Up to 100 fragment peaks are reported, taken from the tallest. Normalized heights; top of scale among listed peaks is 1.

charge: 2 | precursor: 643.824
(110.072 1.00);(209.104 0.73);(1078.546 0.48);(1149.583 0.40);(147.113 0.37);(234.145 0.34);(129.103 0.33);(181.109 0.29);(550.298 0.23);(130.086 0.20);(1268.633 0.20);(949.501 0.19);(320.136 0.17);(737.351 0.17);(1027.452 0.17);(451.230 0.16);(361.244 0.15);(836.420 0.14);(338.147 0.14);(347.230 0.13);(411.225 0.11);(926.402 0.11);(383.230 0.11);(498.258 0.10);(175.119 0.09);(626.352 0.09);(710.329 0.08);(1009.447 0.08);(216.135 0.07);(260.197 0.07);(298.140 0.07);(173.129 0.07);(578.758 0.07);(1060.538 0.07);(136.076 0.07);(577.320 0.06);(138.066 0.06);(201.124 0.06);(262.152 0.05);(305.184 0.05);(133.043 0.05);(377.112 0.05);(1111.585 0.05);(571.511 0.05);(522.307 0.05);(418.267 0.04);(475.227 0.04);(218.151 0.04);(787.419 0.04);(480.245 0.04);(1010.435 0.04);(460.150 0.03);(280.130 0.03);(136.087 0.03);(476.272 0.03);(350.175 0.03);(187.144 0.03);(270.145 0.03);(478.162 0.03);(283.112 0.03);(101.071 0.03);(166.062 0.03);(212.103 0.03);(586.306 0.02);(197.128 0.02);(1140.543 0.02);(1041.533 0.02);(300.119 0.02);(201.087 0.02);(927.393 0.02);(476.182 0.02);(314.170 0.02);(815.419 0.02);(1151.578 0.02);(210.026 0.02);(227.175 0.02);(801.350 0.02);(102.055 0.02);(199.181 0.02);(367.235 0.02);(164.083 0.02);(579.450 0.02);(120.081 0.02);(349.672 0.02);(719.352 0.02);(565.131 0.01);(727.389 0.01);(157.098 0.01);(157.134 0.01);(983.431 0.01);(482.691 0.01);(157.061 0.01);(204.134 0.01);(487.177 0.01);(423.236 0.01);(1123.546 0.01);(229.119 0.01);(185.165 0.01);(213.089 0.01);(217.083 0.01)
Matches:
1. HAELVC[+57.0215]TDTIK (0.99)
Mods: carbamidomethylation on C6
Formula: C54H91N15O19S
Source protein: Uncharacterized protein (Tb09.160.5670, Q38EI1)
Organism: Trypanosoma brucei
Measured neutral mass: 1285.633 Da
Order not fixed by the main ion series: none
What each peak is:
- y1, 147.113
- y2, 260.197
- y3, 361.244
- y4, 476.272
- y5, 577.320
- y6, 737.351
- y7, 836.420
- y8, 949.501
- y9, 1078.546
- y10, 1149.583
- b2, 209.104
- b3, 338.147
- b4, 451.230
- b5, 550.298
- b6, 710.329
- b8, 926.402
- b9, 1027.452
- b10, 1140.543
- y1-H2O, 129.103
- y1-NH3, 130.086
- y9-H2O, 1060.538
- b3-H2O, 320.136
- b9-H2O, 1009.447
- a2, 181.109
- a4, 423.236
- a5, 522.307
- internal AE, 201.087
- internal TD, 217.083
- internal AEL, 314.170
- internal C[+57.0215]TD, 377.112
- internal VC[+57.0215]TD, 476.182
- internal C[+57.0215]TDT, 478.162
- Imm-E, 102.055
- Imm-H, 110.072
- Imm-C(cam), 133.043

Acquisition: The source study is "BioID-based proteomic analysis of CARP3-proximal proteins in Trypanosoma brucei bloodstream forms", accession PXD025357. The origin of the sample is Trypanosoma brucei. Conditions of this sample: material: cells; time: bloodstream form. The protease here was trypsin. Spectrometer: Q Exactive. The software merged each recognised isotope cluster into one peak at charge 1.